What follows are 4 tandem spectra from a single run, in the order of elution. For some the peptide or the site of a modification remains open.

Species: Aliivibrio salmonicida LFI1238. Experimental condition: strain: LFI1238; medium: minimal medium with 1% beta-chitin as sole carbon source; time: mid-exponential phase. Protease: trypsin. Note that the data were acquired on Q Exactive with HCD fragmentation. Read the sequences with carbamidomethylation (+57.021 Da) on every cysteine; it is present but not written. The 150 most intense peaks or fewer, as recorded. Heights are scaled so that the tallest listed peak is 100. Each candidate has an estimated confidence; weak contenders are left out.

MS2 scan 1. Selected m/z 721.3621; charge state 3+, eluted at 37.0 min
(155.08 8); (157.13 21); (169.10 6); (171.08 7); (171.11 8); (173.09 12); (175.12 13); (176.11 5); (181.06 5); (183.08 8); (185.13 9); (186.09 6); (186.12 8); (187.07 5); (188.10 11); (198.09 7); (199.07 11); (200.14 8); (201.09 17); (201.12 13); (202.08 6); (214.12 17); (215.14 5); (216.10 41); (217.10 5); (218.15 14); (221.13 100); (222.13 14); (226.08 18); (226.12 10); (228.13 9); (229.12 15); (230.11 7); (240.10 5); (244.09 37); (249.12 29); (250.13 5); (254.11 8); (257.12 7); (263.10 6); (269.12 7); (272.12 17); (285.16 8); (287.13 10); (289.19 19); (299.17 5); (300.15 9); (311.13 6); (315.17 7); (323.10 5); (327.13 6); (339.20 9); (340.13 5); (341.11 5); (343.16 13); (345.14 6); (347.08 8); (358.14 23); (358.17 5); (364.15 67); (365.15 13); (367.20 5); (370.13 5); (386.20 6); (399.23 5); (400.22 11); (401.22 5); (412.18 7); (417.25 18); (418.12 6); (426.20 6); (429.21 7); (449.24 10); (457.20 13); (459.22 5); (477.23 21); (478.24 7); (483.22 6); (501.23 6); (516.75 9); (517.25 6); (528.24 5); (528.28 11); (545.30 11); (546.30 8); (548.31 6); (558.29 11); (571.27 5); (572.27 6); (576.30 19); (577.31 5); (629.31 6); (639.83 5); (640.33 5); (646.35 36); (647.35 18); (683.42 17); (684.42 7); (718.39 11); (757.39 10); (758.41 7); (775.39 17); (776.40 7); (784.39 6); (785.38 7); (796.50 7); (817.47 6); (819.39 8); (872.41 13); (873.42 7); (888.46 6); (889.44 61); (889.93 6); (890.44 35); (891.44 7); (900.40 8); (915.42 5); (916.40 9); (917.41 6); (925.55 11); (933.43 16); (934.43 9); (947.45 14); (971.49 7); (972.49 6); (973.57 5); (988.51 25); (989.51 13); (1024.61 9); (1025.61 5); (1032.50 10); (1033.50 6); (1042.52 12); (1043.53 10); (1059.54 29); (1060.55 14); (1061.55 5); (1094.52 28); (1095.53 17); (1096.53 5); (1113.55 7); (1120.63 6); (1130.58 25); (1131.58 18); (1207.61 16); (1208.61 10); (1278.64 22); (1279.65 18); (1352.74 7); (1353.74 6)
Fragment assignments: nothing assigned
Best match: unknown
A peptide near this m/z would explain some peaks: EAAIDASNIAIFNDATGKADR, charge 3, m/z 721.69; its peaks: y1 at 175.12 | b2 at 201.09 | b3 at 272.12 | y5 at 546.30 | b6 at 571.27 | y7 at 718.39 | y9 at 947.45 | y10 at 1094.52 | y11 at 1207.61 | y12 at 1278.64

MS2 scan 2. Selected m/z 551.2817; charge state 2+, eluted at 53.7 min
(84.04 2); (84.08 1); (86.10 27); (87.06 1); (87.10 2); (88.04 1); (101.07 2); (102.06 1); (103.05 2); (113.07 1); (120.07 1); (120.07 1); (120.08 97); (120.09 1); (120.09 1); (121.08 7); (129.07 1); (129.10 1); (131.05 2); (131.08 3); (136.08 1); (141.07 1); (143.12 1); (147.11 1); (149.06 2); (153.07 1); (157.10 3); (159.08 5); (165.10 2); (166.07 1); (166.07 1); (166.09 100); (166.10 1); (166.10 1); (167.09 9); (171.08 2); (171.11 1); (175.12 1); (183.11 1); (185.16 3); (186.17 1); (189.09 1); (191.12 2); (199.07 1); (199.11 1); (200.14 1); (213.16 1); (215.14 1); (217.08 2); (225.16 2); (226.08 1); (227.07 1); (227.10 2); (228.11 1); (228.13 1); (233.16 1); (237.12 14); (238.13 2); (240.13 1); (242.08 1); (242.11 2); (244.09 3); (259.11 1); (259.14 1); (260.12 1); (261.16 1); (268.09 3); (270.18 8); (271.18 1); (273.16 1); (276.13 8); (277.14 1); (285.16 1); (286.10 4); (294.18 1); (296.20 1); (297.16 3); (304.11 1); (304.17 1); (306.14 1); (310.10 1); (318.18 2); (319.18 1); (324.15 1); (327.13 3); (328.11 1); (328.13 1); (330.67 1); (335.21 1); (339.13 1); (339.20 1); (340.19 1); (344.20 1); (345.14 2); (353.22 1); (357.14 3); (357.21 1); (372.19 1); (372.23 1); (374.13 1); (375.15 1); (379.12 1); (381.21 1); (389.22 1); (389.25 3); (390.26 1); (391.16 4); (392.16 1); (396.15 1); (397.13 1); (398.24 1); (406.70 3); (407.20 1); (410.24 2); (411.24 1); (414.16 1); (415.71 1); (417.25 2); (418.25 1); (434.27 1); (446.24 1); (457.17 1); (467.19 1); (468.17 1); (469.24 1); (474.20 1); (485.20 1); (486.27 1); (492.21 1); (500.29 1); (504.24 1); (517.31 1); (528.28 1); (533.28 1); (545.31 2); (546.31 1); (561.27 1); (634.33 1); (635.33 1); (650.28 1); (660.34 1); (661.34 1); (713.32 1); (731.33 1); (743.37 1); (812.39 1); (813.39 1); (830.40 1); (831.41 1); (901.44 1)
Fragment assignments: y1 at 147.11 | y2 at 294.18 | y6 at 743.37 | y6++ at 372.19 | y8 at 901.44 | y1-H2O at 129.10 | b2-H2O at 183.11 | b5-H2O at 504.24 | imm(K-NH3) at 84.08 | imm(L/I) at 86.10 | imm(N) at 87.06 | imm(F) at 120.08 | imm(Y) at 136.08 | imm(L/I) 13C at 87.10 | imm(F) 13C at 121.08
Best match: ISSAYNTAFK
Probability: 50%
Also possible: none in contention

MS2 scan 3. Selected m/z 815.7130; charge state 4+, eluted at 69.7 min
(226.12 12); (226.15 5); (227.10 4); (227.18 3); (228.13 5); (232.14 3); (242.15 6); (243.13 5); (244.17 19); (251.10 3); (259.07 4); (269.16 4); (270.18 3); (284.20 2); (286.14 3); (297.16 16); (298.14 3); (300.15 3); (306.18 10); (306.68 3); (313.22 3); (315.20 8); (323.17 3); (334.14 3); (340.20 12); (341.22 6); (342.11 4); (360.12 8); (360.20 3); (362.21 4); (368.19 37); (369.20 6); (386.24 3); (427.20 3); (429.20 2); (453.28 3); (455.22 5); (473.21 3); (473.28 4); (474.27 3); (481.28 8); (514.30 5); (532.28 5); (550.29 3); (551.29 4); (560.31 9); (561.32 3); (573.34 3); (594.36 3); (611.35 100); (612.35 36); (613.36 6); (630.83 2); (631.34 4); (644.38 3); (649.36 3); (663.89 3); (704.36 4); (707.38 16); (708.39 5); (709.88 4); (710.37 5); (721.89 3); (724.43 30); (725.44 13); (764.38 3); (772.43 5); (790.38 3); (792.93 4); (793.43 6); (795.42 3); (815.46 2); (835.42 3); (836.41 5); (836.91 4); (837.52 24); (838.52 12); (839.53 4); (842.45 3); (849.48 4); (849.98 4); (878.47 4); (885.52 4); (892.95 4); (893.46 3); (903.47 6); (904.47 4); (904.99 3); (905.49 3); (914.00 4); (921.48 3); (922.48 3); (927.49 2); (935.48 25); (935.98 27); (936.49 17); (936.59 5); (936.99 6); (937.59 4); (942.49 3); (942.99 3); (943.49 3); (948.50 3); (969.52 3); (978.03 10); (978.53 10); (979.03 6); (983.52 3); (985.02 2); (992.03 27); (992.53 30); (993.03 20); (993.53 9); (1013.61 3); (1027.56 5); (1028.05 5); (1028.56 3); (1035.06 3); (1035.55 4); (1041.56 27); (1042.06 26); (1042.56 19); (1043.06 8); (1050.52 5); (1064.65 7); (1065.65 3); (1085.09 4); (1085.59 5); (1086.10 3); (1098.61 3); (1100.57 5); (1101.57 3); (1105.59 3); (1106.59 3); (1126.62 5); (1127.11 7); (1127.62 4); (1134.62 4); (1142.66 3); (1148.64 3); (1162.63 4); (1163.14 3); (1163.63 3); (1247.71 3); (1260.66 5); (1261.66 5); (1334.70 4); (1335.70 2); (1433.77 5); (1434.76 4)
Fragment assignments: nothing assigned
Best match: no confident match
A peptide near this m/z would explain some peaks: VVYSTVDAIEKHVLEADLVIGAVLIPGAAAPK, charge 4, m/z 815.46; its peaks: y2 at 244.17 | y3 at 315.20 | b3 at 362.21 | y4 at 386.24 | y6 at 514.30 | b5 at 550.29 | y7 at 611.35 | b6 at 649.36 | y8 at 724.43 | b7 at 764.38 | b8 at 835.42 | y9 at 837.52 | y10 at 936.59 | b9 at 948.50 | y12 at 1064.65

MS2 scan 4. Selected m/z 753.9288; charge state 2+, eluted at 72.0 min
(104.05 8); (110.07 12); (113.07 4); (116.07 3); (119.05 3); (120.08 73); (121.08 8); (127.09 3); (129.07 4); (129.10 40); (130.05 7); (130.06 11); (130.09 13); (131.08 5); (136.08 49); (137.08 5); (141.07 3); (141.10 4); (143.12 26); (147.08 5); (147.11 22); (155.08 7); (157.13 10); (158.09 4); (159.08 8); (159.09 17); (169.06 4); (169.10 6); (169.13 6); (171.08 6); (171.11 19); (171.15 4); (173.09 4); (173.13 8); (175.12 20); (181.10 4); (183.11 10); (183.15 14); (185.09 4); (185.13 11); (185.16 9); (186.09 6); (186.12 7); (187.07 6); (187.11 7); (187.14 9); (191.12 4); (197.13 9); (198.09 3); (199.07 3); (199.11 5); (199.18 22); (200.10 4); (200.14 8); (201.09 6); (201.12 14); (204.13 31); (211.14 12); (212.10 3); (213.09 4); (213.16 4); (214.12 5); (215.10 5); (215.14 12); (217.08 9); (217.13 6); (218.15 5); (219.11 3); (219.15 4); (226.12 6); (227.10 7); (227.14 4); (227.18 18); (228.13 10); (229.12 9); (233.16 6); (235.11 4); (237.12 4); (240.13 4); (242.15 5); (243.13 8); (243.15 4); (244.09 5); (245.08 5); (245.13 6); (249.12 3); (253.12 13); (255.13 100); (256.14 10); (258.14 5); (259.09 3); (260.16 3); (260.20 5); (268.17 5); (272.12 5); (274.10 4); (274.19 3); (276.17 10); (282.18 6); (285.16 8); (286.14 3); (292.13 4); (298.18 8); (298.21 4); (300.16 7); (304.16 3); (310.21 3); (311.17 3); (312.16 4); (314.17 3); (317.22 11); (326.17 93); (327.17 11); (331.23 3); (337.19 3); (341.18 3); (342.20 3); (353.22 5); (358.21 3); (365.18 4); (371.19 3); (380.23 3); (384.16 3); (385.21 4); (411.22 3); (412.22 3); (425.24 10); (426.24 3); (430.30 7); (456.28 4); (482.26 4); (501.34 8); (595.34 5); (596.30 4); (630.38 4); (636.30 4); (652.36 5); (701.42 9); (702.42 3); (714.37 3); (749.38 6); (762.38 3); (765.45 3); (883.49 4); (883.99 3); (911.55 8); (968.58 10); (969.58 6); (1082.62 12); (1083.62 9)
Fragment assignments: nothing assigned
Best match: not identified